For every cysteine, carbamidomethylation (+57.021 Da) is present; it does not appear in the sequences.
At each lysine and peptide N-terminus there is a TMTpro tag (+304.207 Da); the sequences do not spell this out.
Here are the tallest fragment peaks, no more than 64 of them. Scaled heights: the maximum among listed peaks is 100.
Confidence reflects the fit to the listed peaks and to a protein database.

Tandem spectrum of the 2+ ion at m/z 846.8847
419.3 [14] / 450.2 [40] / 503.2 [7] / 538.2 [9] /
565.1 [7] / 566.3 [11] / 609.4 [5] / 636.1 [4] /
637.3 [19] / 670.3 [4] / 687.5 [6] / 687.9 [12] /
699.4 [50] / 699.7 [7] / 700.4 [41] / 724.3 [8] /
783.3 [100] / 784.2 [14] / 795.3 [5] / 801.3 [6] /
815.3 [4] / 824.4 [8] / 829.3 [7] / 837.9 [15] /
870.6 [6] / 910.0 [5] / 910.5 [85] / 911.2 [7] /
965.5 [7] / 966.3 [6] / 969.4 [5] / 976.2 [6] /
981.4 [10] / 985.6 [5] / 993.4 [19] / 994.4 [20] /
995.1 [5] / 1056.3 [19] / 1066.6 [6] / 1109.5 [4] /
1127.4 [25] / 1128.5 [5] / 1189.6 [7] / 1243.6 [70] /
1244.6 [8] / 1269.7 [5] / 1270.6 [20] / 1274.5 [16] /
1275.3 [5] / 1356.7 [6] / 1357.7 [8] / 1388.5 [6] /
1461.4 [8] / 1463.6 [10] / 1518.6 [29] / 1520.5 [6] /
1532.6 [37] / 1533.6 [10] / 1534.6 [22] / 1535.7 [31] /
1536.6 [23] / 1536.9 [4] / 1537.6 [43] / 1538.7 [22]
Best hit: NFASADAFDCDR
Confidence in the match: very high
Alternative assignments: none in contention
Mods: only the fixed ones | Theoretical neutral mass: 1691.7534 Da | Error: +0.8 ppm | Bonds covered: 9 of 11 | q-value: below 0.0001 | Species: Streptomyces formicae | Measured neutral mass: 1691.755 Da | Residues whose order the peaks leave open: A5-D6, C10-D11
Fragment annotation:
mz,ion
419.3,b1
450.2,y3
538.2,a2
565.1,y4
566.3,b2
609.4,a3
637.3,b3
724.3,b4
783.3,y6
784.2,y6 isotope
837.9,precursor-H2O++
910.5,b6
969.4,y8
981.4,b7
1056.3,y9
1109.5,y10-H2O
1127.4,y10
1243.6,b9
1244.6,b9 isotope
1274.5,y11
1518.6,b11

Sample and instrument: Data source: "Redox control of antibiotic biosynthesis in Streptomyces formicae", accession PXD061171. Organism of origin: Streptomyces formicae. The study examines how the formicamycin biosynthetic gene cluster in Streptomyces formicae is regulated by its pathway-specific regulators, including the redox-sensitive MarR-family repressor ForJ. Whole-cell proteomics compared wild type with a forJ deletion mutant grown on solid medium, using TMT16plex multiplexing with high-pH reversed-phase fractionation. Sample details: material: whole-cell biomass; medium: SFM agar; time: 5 days growth. Enzymatic digestion was performed using trypsin. Data were collected with CID fragmentation on Orbitrap Eclipse. Fragment masses are of low resolution, good to about 0.5 m/z.